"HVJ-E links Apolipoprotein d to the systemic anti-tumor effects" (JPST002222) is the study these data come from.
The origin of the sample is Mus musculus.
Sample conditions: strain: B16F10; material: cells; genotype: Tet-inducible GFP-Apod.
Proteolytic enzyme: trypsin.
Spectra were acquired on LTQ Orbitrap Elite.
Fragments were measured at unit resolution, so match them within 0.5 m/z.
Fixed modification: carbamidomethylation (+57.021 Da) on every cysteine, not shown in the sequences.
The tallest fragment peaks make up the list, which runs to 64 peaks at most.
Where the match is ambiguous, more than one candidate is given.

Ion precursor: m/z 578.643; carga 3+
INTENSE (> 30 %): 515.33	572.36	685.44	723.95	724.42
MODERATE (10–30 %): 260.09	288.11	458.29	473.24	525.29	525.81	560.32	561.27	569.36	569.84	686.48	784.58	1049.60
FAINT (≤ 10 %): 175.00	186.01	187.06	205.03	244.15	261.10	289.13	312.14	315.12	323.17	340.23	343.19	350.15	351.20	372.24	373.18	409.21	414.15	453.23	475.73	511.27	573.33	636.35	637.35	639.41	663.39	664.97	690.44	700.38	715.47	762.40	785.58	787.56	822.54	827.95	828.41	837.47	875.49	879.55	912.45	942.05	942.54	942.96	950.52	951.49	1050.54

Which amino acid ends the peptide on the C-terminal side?
Residue: arginine (R).

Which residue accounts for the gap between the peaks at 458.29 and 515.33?
The two peaks differ by 57.04; this matches glycine (G), residue mass 57.02.

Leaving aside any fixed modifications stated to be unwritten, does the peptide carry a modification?
None to report.

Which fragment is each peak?
y1 175.00, y4 458.29, y5 515.33, y6 572.36, y7 685.44, y8 784.58, y13^2 723.95, b2 288.11, b4 473.24, b5 636.35, b6 822.54, b7 950.52, b7^2 475.73, b8 1049.60, b8^2 525.29, a2 260.09, y6+i 573.33, y7+i 686.48, y8+i 785.58, b7+i 951.49, b8+i 1050.54

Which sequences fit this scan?
- TWGKYWQVLGGPVSR (99%)